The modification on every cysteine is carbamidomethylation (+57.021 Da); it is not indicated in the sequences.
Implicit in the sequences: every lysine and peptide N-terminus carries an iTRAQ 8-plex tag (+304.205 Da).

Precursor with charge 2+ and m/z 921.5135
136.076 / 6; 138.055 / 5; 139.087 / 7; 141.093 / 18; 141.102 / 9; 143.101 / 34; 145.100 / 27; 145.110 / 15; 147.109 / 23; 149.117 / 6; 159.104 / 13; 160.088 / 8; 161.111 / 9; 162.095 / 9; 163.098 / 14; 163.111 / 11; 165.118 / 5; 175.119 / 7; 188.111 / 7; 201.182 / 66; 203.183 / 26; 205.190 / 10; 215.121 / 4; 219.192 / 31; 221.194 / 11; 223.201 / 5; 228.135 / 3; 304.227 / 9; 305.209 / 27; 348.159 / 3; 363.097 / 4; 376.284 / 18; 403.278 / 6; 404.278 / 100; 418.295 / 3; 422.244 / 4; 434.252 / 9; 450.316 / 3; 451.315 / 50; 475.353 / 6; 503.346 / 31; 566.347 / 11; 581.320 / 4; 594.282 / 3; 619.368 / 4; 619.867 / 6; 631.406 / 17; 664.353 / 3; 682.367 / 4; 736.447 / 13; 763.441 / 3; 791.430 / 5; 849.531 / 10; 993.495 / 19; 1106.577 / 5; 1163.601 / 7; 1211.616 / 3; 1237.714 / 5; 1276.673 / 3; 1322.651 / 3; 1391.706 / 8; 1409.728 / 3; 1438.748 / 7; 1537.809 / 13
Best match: VVQCSDLGLDK, 99%
Monoisotopic mass: 1841.0178 Da
Precursor error: -2.9 ppm
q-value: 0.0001
Protein: Decorin (DCN, P07585)
Taxon: Homo sapiens
Measured neutral mass: 1841.012 Da
Interpreted peaks:
305.209: intact tag
363.097: internal CSD
376.284: a1
404.278: b1
451.315: y1
475.353: a2
503.346: b2
566.347: y2
631.406: b3
736.447: y4
763.441: a4
791.430: b4
849.531: y5
993.495: b6
1106.577: b7
1163.601: b8
1211.616: y8
1276.673: b9
1322.651: y9-NH3
1391.706: b10
1438.748: y10

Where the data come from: Sample source (organism): Homo sapiens. The sample: material: uterosacral ligament connective tissue. The enzyme used for digestion was trypsin. What were the spectra measured on? Q Exactive.